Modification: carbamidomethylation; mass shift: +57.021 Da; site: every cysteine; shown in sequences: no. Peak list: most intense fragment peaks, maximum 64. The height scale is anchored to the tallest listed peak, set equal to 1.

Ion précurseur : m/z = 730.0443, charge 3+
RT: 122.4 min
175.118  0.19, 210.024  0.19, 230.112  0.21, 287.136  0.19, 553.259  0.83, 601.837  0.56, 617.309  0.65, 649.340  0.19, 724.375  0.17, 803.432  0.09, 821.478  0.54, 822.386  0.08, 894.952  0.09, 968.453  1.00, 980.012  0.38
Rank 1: TQGLKQALDKHGFDAAFGGAR
Reliability: good
Mods: none; Calculated monoisotopic mass: 2187.1185 Da; Share of listed intensity explained: 85%; Protein: Sulfate adenylyltransferase subunit 2 (cysD, Q88NA9); Residues: 115-135; Species: Pseudomonas putida; Measured neutral mass: 2187.111 Da
Peak assignments:
* 968.453 = y10
* 553.259 = y11++
* 617.309 = y12++
* 601.837 = b11-H2O++
* 980.012 = y19++
* 230.112 = b2
* 175.118 = y1
* 287.136 = b3
* 649.340 = y7
* 724.375 = p-NH3+++
* 894.952 = y17++
* 822.386 = y16-NH3++

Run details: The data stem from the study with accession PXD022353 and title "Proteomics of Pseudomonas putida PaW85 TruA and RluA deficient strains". This sample is of Pseudomonas putida KT2440 origin. Recorded for this sample: strain: PaW85 (KT2440 isogenic); material: whole cells; genotype: wild type; medium: M9 glucose + casamino acids; time: mid-log phase. For digestion, trypsin was used. Mass spectrometer: LTQ Orbitrap XL.